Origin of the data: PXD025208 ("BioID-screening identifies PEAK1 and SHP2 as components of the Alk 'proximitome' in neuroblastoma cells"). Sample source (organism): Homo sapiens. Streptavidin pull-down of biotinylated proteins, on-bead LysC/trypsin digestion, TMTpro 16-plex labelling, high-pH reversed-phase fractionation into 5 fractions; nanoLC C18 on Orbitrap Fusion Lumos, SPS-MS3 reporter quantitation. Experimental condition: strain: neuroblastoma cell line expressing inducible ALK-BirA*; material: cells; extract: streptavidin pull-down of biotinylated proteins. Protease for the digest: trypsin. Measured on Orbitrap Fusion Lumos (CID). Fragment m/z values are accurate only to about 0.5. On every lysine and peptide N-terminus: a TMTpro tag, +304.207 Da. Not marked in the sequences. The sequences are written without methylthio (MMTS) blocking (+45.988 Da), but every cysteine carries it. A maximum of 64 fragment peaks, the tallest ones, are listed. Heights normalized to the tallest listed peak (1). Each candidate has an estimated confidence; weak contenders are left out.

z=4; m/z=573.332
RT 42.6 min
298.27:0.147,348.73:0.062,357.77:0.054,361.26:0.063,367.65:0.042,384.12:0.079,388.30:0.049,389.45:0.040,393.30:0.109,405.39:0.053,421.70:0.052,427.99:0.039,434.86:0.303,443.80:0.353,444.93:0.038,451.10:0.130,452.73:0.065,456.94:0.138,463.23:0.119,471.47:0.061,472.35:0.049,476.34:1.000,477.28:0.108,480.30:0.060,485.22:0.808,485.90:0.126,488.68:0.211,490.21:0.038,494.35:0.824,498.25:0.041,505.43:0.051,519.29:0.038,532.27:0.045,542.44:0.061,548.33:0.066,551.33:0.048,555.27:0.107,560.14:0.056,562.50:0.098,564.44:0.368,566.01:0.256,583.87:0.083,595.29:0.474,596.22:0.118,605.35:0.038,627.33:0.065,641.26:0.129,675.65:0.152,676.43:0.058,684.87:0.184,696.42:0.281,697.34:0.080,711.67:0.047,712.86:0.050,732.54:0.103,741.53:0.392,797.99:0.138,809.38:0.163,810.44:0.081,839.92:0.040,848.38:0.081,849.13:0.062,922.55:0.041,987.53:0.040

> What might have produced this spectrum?
#1 TAQEKDSLITPHVSR, secure

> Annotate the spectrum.
595.29 = y5, 741.53 = b8(2+), 696.42 = y6, 684.87 = b7(2+), 809.38 = y7, 298.27 = y5(2+), 797.99 = b9(2+), 641.26 = b6(2+), 596.22 = y5 iso1, 732.54 = b8-H2O(2+), 583.87 = b5(2+), 810.44 = y7 iso1, 848.38 = b10(2+), 697.34 = y6 iso1, 361.26 = y3, 480.30 = y4-H2O, 405.39 = y7(2+), 505.43 = y9(2+), 922.55 = y8, 498.25 = y4, 605.35 = b3

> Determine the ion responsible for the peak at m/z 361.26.
The ion y3 accounts for m/z 361.26: the last 3 residues (VSR), charge 1+.

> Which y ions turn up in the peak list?
y3, y4, y5, y6, y7, y8 and y9.

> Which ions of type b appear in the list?
b3, b5, b6, b7, b8, b9 and b10.